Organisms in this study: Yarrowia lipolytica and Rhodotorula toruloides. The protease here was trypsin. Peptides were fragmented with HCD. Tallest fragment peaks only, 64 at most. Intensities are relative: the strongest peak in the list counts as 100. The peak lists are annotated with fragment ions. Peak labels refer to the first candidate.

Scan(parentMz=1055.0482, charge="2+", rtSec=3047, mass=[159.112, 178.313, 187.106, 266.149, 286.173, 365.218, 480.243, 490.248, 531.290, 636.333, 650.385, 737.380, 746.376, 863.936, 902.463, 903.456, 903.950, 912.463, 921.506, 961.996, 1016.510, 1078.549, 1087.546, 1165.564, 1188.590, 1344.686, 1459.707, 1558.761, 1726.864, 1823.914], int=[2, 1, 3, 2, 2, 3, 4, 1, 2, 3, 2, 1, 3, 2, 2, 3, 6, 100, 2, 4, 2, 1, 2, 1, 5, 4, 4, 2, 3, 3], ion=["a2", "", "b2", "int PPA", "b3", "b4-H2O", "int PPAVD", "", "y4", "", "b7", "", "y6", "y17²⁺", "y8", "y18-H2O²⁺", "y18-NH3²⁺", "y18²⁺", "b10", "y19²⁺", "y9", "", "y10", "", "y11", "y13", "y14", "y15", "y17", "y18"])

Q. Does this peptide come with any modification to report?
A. No, none.

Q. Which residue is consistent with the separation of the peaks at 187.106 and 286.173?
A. Gap of 99.067 observed, consistent with residue mass 99.068 for valine (V).

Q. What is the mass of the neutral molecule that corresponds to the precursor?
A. First m/z − 1.00728, then × 2: 2108.082 Da.

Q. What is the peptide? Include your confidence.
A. SVVPPAVDGVTANGVSQQQQK, probability 0.99